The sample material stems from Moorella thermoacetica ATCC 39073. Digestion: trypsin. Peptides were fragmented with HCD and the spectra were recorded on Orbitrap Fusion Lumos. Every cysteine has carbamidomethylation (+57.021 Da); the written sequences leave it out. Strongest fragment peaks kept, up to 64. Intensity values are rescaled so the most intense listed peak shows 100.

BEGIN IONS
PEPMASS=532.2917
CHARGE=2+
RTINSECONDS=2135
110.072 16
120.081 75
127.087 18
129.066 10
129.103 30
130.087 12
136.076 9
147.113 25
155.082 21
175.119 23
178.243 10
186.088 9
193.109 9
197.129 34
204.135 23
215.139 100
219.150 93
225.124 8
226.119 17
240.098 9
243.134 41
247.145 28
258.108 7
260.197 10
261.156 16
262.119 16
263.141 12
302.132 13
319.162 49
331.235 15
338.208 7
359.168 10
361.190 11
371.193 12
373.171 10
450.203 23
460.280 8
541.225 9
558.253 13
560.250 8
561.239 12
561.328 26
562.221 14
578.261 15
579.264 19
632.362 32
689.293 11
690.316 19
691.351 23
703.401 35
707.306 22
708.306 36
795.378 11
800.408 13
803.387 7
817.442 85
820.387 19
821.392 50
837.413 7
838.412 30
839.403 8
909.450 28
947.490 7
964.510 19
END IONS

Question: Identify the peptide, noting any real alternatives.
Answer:
1. VFNAATEAIK (confidence 99%)

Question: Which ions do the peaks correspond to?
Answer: 120.081 imm. F | 129.103 y1-H2O | 130.087 y1-NH3 | 147.113 y1 | 219.150 a2 | 247.145 b2 | 260.197 y2 | 331.235 y3 | 361.190 b3 | 373.171 int. AATE | 460.280 y4 | 561.328 y5 | 632.362 y6 | 703.401 y7 | 800.408 y8-NH3 | 817.442 y8 | 947.490 y9-NH3 | 964.510 y9
Likely also present: EILEQMDGK [z=2] - 204.135 y2 | 243.134 b2 | 319.162 y3 | 450.203 y4 | 578.261 y5 | 707.306 y6 | 820.387 y7